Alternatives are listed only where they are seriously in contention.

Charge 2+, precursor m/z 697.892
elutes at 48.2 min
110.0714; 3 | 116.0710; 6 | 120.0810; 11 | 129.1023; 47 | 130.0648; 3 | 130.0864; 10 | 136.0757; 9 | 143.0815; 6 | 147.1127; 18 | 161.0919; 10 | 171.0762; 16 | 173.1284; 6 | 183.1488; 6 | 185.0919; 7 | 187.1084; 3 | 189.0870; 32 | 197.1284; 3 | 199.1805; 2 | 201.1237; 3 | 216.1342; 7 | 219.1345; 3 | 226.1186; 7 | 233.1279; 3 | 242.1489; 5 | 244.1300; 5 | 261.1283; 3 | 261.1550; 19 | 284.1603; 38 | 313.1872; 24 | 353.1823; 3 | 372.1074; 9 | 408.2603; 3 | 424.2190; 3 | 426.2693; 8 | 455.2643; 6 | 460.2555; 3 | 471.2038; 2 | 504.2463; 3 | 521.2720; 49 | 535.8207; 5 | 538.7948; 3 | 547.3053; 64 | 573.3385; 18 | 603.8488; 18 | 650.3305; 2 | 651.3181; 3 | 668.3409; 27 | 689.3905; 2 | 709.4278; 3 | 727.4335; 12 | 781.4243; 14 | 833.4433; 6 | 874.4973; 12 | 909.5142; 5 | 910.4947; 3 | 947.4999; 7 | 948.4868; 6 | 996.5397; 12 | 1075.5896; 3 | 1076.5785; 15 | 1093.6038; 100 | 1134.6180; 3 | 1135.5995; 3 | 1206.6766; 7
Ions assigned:
mz,ion
147.11,y1
261.16,y2
424.22,y3
521.27,y4
668.34,y5
781.42,y6
909.51,y7
455.26,y7²⁺
1093.60,y9
547.31,y9²⁺
1206.68,y10
603.85,y10²⁺
189.09,b2
727.43,b7
874.50,b8
1134.62,b10
129.10,y1-H2O
130.09,y1-NH3
244.13,y2-NH3
504.25,y4-NH3
651.32,y5-NH3
1075.59,y9-H2O
1076.58,y9-NH3
538.79,y9-NH3²⁺
171.08,b2-H2O
284.16,b3-H2O
709.43,b7-H2O
161.09,a2
185.09,internal-PS
216.13,internal-SK
313.19,internal-PSK
426.27,internal-LPSK
573.34,internal-PSKIF
120.08,imm(F)
136.08,imm(Y)
Putative IDs:
* STLPSKIFPYNK (prob. 99%)
Modifications: none | Molecular formula: C66H103N15O18 | Theoretical neutral mass: 1393.7606 Da | From protein: Zinc finger protein 682 (ZNF682, O95780) | Taxon: Homo sapiens

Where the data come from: The sample derives from Homo sapiens. The sample: strain: SUP-B15; material: cells; extract: HLA class I bound peptides (immunoprecipitation); method: Q Exactive. MS/MS fragmentation: HCD.